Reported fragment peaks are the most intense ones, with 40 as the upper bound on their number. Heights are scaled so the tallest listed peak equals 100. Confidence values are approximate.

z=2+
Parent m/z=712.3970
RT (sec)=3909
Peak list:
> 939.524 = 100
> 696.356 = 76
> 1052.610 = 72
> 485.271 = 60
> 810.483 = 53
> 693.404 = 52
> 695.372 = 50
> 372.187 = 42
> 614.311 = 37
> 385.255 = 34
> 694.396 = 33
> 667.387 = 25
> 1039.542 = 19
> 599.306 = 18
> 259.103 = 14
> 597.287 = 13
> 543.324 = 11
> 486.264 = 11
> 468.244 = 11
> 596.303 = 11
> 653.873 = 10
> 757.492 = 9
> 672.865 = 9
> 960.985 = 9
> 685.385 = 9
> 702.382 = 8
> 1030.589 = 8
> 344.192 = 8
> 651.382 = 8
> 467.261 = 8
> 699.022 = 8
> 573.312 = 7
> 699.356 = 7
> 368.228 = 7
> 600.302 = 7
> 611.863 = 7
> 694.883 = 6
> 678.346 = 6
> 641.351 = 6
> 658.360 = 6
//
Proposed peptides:
  NSGLIEVPAGTPLR | very high
Modified residues: none
Elemental formula: C62H106N18O20
Monoisotopic mass: 1422.7831 Da
Error: -2.5 ppm
Cleavages seen: 7 of 13
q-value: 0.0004
Order not shown by the fragments: N1-S2, V7-A9, G10-T11, P12-R14
Identified fragments: y3 at 385.255; y5 at 543.324; y8 at 810.483; y9 at 939.524; y10 at 1052.610; y12++ at 611.863; b3 at 259.103; b4 at 372.187; b5 at 485.271; b6 at 614.311; b11 at 1039.542; y3-NH3 at 368.228; y7-H2O at 693.404; b5-H2O at 467.261; b5-NH3 at 468.244; b6-H2O at 596.303; b6-NH3 at 597.287; b7-H2O at 695.372; b7-NH3 at 696.356; a4 at 344.192

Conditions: Digestion: trypsin. MS2 spectra: CID, acquired on LTQ Orbitrap Velos.